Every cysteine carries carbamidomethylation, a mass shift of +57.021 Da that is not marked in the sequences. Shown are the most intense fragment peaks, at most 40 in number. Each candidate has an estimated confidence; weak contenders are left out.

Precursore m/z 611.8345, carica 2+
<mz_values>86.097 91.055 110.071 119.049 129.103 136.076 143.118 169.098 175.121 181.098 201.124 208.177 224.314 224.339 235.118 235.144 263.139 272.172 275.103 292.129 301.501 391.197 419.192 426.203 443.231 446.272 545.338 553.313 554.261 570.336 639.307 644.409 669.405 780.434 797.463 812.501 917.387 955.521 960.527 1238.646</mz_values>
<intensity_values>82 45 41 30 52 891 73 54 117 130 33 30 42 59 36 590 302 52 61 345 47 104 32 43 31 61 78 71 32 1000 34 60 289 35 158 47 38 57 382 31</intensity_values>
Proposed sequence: YVYQVPLANR (confident)
Elemental formula: C57H87N15O15
Calculated mass: 1221.6506 Da
Share of listed intensity explained: 78%
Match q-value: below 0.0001
Observed mass: 1221.654 Da
Order taken from the database: Y1-V2, P6-N9
Fragment assignments: 175.121 is y1 | 570.336 is y5 | 669.405 is y6 | 797.463 is y7 | 960.527 is y8 | 263.139 is b2 | 426.203 is b3 | 554.261 is b4 | 553.313 is y5-NH3 | 780.434 is y7-NH3 | 235.144 is a2 | 292.129 is int. YQ | 391.197 is int. VYQ | 86.097 is immonium L/I | 136.076 is immonium Y

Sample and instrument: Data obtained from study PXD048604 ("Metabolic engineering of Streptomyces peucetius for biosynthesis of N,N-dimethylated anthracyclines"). The sample analysed here came from Streptomyces peucetius subsp. caesius. Proteins were proteolysed with trypsin. Acquisition details: instrument Q Exactive HF, fragmentation HCD.